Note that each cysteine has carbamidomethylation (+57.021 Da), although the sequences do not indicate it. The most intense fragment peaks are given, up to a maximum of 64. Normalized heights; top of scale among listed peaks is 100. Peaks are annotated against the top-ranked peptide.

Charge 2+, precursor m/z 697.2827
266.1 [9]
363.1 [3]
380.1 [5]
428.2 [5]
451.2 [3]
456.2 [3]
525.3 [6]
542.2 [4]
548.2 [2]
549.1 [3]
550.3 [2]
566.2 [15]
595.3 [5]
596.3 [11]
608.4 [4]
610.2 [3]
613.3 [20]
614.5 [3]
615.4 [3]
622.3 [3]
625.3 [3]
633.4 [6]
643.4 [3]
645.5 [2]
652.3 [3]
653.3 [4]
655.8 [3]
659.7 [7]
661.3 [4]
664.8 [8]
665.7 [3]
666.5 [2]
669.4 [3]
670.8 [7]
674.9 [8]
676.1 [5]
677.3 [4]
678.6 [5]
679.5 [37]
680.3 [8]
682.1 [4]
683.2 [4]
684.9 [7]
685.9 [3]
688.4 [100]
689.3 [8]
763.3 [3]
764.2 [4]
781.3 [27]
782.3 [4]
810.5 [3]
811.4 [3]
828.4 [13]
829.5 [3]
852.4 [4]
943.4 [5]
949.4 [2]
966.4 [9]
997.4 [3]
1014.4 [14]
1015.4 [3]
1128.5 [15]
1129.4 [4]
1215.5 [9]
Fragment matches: {"y2 +SC": 266.1, "y3 +N": 380.1, "y4 +A": 451.2, "y5 +D": 566.2, "y7 +SQ": 781.3, "y8 +A": 852.4, "y9 +N": 966.4, "b4": 428.2, "b5 +N": 542.2, "b6 +A": 613.3, "b8 +SQ": 828.4, "b9 +D": 943.4, "b10 +A": 1014.4, "b11 +N": 1128.5, "b12 +S": 1215.5, "y3-NH3": 363.1, "y5-H2O": 548.2, "y5-NH3": 549.1, "y7-H2O": 763.3, "y7-NH3": 764.2, "b5-NH3": 525.3, "b6-H2O": 595.3, "b6-NH3": 596.3, "b7-NH3": 683.2, "b10-NH3": 997.4, "parent-H2O²⁺": 688.4, "y7 M+1": 782.3, "b8 M+1": 829.5, "b10 M+1": 1015.4, "b11 M+1": 1129.4}
ID: EGLQNASQDANSC [90%]
Modifications: only the fixed ones; Theoretical neutral mass: 1392.5576 Da; Mass error: -4.8 ppm; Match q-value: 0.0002; Observed mass: 1392.551 Da; Residues the ladder does not order: E1-Q4, S7-Q8

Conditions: Conditions of this sample: run type: standard; material: synthetic tryptic peptide pool. How were the spectra acquired? On Orbitrap Fusion ETD, using CID. Fragment masses are of low resolution, good to about 0.5 m/z. Source: synthetic peptides.